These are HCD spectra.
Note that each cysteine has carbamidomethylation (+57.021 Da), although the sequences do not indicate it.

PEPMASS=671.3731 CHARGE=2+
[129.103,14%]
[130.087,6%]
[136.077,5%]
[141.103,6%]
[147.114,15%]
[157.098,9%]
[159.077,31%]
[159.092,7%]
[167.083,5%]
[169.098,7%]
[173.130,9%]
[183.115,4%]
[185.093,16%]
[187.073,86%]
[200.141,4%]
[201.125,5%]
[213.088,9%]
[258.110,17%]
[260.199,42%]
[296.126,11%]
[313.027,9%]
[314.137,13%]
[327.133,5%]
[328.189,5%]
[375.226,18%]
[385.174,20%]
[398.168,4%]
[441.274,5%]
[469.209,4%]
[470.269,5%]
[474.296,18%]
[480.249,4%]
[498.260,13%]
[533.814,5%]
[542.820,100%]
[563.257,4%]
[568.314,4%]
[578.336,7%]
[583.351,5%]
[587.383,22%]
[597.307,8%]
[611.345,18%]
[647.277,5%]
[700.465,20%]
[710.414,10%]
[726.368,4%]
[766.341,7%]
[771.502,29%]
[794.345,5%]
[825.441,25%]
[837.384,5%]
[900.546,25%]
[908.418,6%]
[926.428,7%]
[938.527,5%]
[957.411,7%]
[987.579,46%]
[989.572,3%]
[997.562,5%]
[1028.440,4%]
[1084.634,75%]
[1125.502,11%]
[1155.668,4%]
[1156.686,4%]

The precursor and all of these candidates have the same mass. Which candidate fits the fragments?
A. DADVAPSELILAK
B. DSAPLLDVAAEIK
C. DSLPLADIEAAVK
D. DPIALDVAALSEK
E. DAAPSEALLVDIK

Answer: E
Compare the matched b and y ions: 4 for A, 2 for B, 2 for C, 2 for D and 15 for E.

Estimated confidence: firm
Annotated peaks:
  129.103 y1-H2O
  130.087 y1-NH3
  141.103 int AP-CO
  147.114 y1
  157.098 int PS-CO
  159.077 a2
  167.083 int PS-H2O
  169.098 int AP
  185.093 int PS
  187.073 b2
  258.110 b3
  260.199 y2
  296.126 int PSE-H2O
  314.137 int PSE
  328.189 int LVD
  375.226 y3
  385.174 int APSE
  441.274 int LLVD
  474.296 y4
  498.260 int PSEAL
  533.814 y10-H2O^2+
  542.820 y10^2+
  578.336 y11^2+
  587.383 y5
  611.345 int PSEALL
  700.465 y6
  771.502 y7
  900.546 y8
  987.579 y9
  1084.634 y10
  1155.668 y11